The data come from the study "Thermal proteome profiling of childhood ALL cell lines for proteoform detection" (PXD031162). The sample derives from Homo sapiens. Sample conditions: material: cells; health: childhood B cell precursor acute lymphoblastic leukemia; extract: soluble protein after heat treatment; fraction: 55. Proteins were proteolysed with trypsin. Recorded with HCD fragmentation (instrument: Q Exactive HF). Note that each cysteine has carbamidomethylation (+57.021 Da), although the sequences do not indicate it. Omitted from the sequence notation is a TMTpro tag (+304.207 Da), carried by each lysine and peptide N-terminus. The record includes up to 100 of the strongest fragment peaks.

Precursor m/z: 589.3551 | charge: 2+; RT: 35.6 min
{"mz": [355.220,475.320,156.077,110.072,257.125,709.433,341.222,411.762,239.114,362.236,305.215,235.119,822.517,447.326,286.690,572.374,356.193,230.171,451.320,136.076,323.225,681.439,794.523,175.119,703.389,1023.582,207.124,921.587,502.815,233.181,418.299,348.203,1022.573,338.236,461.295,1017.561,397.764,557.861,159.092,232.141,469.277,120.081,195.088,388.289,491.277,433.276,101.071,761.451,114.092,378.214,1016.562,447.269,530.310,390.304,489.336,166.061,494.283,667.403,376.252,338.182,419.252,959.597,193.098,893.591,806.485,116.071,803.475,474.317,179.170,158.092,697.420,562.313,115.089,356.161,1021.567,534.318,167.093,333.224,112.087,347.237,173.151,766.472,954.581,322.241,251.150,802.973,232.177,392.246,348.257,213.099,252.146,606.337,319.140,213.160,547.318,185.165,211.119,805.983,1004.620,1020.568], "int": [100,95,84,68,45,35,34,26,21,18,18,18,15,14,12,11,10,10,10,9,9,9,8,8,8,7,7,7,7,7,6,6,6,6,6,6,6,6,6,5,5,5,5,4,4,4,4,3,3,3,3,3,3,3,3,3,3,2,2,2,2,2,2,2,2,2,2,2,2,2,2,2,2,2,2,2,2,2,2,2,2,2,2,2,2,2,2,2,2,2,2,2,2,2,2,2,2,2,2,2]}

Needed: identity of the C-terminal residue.
Histidine, i.e. H.

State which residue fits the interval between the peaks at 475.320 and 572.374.
Spacing 97.054 -> proline (P), residue mass 97.053.

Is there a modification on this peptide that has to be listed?
No, none.

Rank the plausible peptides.
GIPHLVTH, 0.99

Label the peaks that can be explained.
110.072 -> immonium H, 156.077 -> y1, 185.165 -> internal-LV-CO, 207.124 -> internal-PH-CO, 213.160 -> internal-LV, 235.119 -> internal-PH, 239.114 -> y2-H2O, 251.150 -> internal-HL, 257.125 -> y2, 305.215 -> whole tag, 338.182 -> y3-H2O, 348.203 -> internal-IPH, 355.220 -> b4++, 356.193 -> y3, 362.236 -> b1, 411.762 -> b5++, 447.269 -> internal-PHLV, 447.326 -> a2, 461.295 -> b6++, 469.277 -> y4, 475.320 -> b2, 502.815 -> b7-H2O++, 572.374 -> b3, 606.337 -> y5, 681.439 -> a4, 703.389 -> y6, 709.433 -> b4, 794.523 -> a5, 822.517 -> b5, 893.591 -> a6, 921.587 -> b6, 1004.620 -> b7-H2O

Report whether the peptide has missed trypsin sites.
No.

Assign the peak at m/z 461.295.
m/z 461.295: b6++, the first 6 residues (GIPHLV), charge 2+.